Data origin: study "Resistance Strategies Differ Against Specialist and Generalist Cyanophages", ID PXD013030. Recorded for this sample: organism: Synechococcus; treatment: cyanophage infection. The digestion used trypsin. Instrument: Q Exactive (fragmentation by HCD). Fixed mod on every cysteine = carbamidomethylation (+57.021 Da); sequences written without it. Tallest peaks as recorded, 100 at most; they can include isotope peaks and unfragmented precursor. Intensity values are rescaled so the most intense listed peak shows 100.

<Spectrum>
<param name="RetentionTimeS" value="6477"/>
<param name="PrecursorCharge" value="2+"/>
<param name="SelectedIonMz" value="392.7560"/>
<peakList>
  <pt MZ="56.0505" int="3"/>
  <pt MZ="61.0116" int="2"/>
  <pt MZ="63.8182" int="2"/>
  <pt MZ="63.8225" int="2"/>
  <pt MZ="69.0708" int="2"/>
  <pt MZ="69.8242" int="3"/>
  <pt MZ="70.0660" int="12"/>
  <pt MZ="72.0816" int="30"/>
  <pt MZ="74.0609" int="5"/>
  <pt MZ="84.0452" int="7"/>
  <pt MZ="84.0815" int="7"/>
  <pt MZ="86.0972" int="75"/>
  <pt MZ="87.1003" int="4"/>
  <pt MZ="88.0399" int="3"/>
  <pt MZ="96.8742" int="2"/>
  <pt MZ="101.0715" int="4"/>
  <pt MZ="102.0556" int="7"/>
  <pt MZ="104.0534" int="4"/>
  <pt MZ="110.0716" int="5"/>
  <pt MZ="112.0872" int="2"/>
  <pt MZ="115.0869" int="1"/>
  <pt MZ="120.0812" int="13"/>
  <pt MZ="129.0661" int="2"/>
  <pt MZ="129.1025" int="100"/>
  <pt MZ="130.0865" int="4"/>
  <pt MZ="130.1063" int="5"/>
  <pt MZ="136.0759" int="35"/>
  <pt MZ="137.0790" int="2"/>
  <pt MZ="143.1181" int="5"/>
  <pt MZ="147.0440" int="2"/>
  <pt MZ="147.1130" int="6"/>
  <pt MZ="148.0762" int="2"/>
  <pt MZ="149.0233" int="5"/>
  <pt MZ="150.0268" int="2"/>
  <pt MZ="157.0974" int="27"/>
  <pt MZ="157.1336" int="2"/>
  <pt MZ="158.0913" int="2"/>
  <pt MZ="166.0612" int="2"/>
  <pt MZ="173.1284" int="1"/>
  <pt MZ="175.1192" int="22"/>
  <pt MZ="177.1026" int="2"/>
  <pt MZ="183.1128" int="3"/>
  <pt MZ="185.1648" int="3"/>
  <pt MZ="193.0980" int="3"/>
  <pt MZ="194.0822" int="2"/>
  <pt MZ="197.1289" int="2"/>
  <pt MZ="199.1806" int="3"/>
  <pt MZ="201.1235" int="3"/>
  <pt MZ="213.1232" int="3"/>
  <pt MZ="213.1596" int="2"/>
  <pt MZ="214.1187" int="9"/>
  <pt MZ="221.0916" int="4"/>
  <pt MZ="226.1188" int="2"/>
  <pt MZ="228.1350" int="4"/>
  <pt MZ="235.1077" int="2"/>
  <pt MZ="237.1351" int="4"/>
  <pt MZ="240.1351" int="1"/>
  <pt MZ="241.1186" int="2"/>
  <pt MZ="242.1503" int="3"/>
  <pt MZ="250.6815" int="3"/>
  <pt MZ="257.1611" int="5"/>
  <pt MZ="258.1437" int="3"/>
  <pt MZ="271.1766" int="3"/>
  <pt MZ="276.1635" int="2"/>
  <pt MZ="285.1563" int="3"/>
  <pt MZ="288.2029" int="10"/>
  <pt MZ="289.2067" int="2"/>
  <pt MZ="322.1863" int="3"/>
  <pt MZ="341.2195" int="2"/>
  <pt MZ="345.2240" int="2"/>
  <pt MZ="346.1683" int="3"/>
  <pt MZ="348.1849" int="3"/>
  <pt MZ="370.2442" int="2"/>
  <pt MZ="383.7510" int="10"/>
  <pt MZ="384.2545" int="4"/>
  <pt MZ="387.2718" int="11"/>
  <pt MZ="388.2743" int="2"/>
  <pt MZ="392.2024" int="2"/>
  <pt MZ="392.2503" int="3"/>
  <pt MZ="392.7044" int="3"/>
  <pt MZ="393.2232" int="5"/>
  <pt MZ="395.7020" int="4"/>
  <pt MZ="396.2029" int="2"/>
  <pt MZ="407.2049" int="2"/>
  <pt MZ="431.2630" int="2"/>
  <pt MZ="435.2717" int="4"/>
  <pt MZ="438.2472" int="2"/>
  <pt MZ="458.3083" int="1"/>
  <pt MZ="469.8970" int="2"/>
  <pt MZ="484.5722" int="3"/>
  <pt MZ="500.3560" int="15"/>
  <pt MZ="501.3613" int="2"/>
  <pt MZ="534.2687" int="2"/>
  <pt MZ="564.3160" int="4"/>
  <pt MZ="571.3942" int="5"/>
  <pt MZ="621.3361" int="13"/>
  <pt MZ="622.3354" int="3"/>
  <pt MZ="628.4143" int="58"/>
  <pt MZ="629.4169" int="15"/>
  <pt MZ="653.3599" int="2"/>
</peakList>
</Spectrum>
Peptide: GVGALVIR [confident, 99%]
Calculated monoisotopic mass: 783.4967 Da
Precursor error: +1.0 ppm
Neutral mass: 783.497 Da
Stretches of unproven order: G1-V2
Ions assigned: {"129.10": "a2", "86.10": "imm L/I", "628.41": "y6", "72.08": "imm V", "157.10": "b2", "175.12": "y1", "500.36": "y4", "629.42": "y6 M+1", "387.27": "y3", "288.20": "y2", "383.75": "p-H2O^2", "214.12": "b3", "257.16": "a4", "571.39": "y5", "130.11": "a2 M+1", "101.07": "internal-GA-CO", "87.10": "imm L/I M+1", "384.25": "p-H2O^2 M+1", "228.14": "internal-VGA", "285.16": "b4", "271.18": "y2-NH3", "242.15": "internal-GAL", "185.16": "internal-LV-CO", "250.68": "y4^2", "158.09": "y1-NH3", "341.22": "internal-VGAL", "289.21": "y2 M+1", "213.16": "internal-LV", "370.24": "y3-NH3", "129.07": "internal-GA", "112.09": "imm R-NH3", "501.36": "y4 M+1", "388.27": "y3 M+1"}